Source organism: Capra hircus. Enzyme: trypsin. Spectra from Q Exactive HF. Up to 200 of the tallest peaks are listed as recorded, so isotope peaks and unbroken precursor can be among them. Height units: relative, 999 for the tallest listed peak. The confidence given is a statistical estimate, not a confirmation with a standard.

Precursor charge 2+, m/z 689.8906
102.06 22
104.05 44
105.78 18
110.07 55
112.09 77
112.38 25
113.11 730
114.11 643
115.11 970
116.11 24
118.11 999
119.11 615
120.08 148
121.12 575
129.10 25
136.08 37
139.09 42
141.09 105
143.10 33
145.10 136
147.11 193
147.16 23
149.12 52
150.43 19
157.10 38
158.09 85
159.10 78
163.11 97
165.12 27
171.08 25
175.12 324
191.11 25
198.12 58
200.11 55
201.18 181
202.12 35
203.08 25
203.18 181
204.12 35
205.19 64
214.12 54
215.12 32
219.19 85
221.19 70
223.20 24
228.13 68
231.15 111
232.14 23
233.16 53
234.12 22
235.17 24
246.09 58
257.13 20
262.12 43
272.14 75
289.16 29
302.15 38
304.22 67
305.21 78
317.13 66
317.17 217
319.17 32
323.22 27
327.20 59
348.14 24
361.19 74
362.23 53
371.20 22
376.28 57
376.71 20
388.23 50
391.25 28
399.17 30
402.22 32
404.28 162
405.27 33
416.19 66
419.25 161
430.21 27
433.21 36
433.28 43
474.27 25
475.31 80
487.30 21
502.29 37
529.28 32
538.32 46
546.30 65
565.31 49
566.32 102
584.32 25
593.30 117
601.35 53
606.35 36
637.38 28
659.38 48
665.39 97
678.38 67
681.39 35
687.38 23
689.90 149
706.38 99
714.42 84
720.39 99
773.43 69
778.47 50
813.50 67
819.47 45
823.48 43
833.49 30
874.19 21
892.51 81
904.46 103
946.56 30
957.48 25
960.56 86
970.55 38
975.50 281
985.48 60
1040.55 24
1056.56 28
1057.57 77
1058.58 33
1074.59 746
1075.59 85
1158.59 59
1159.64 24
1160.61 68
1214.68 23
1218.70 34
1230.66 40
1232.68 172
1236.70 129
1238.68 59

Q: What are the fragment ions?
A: {"175.12": "y1+", "232.14": "y2+", "319.17": "y3+", "433.21": "y4+", "546.30": "y5+", "659.38": "y6+", "773.43": "y7+", "904.46": "y8+", "975.50": "y9+", "404.28": "b1+", "475.31": "b2+", "606.35": "b3+", "720.39": "b4+", "833.49": "b5+", "946.56": "b6+", "158.09": "y1-NH3+", "215.12": "y2-NH3+", "302.15": "y3-NH3+", "416.19": "y4-NH3+", "529.28": "y5-NH3+", "957.48": "y9-H2O+", "376.28": "a1+", "681.39": "p-NH3++", "317.13": "int AMN", "430.21": "int AMNI", "104.05": "Imm-M", "112.09": "Imm-R-NH3", "305.21": "whole tag", "113.11": "reporter ion", "114.11": "reporter ion", "115.11": "reporter ion", "116.11": "reporter ion", "118.11": "reporter ion", "119.11": "reporter ion", "121.12": "reporter ion"}

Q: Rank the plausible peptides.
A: {"(+304.21)-VAMNILNSGR": "very strong"}
Likely also present: (+304.21)-NFVINVVNR (2+), giving y3+ 388.23, y4+ 487.30, b2+ 566.32, b3+ 665.39, y6+ 714.42, b4+ 778.47, b5+ 892.51, y8+ 960.56